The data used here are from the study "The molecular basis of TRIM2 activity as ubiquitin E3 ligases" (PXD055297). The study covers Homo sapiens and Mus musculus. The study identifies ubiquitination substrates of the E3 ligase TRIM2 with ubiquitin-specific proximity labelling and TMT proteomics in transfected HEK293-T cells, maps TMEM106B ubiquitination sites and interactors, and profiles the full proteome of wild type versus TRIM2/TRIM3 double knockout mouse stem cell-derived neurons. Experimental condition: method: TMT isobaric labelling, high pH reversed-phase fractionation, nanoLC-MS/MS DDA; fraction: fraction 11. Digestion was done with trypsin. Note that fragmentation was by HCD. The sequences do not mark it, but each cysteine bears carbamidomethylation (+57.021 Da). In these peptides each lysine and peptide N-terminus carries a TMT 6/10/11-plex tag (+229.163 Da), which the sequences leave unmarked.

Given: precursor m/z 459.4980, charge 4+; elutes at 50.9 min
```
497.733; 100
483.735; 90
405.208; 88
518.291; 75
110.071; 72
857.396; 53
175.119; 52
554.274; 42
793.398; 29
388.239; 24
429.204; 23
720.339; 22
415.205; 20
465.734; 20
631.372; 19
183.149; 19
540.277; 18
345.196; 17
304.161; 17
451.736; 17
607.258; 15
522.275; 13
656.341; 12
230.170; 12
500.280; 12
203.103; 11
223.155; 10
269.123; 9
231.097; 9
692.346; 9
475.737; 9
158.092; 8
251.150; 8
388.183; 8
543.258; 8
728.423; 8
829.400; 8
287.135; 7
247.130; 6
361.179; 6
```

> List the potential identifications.
DDM(+15.99)IHHLPLLTER
Certainty: 0.99
Other candidates: none

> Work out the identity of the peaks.
  110.071 H immonium
  158.092 y1-NH3+
  175.119 y1+
  203.103 internal TE-CO
  223.155 internal IH-CO
  230.170 cleaved tag
  231.097 internal TE
  251.150 internal IH
  287.135 y2-NH3+
  304.161 y2+
  345.196 b1+
  388.183 y3-NH3+
  405.208 y3+
  429.204 b5++
  497.733 b6++
  500.280 y4-H2O+
  518.291 y4+
  543.258 b3-CH4SO+
  554.274 b7++
  607.258 b3+
  631.372 y5+
  656.341 b4-CH4SO+
  692.346 a4+
  720.339 b4+
  728.423 y6+
  793.398 b5-CH4SO+
  829.400 a5+
  857.396 b5+